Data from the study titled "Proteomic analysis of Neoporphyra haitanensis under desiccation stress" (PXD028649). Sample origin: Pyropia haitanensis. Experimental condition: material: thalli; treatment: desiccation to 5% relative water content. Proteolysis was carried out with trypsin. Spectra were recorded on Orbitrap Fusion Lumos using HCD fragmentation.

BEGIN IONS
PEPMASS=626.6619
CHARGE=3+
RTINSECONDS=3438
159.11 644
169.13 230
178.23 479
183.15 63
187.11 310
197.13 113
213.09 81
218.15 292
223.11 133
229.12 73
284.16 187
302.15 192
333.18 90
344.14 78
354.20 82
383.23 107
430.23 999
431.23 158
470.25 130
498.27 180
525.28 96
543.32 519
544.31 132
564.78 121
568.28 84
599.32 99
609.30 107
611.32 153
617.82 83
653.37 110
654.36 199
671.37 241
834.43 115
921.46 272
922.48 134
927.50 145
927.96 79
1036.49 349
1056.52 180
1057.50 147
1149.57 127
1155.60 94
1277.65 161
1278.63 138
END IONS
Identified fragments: 430.23 [y(4)], 159.11 [a(2)], 543.32 [y(5)], 1036.49 [y(9)], 187.11 [b(2)], 218.15 [y(2)], 921.46 [y(8)], 671.37 [y(6)], 654.36 [y(6)-NH3], 302.15 [int IGM], 1277.65 [y(12)], 470.25 [b(5)-H2O], 1149.57 [y(10)], 834.43 [y(7)], 653.37 [y(6)-H2O], 333.18 [y(3)], 213.09 [int PD], 229.12 [int LD]
Likeliest peptide: SVIGMIGALDSYQLPDAK, confident
Modified residues: none
Chemical formula: C83H136N20O27S
Calculated mass: 1876.9605 Da
Matched intensity: 58%
Backbone bonds with an ion: 11 of 17
Order not fixed by the main ion series: S1-V2, I3-I6, G7-A8, A17-K18